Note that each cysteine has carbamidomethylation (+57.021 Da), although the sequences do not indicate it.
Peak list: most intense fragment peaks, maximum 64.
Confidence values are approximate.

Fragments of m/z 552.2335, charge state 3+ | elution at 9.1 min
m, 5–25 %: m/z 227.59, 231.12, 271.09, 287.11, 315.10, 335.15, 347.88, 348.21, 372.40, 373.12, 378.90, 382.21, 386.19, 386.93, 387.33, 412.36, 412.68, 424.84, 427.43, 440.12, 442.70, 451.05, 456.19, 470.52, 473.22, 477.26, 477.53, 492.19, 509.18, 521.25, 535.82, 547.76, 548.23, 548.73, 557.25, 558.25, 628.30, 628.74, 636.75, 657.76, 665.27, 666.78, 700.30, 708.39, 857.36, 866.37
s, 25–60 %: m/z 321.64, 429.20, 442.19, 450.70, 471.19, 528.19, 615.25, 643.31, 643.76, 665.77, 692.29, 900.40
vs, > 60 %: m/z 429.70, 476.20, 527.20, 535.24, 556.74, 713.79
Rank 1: [Carbamyl]-VEPGCPDPCKHCR
Assignment confidence: 0.50
Runners-up: VEPGCPDPCK[Carbamyl]HCR, 0.40
Peak labels, taking the likeliest candidate: 335.15 -> y2; 429.20 -> y6²⁺; 535.24 -> y8²⁺; 615.25 -> y9²⁺; 643.76 -> y10²⁺; 665.27 -> b6-H2O; 692.29 -> y11²⁺

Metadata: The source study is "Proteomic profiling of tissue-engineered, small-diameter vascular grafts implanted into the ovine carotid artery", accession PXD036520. The sample analysed here came from Ovis aries. Proteomic profiling of biodegradable small-diameter tissue-engineered vascular grafts explanted from the sheep carotid artery after long-term implantation, to find molecular signatures of graft remodelling or failure. Grafts are compared with intact contralateral carotid arteries from the same animals. The protease here was trypsin. Mass spectrometer: timsTOF Pro.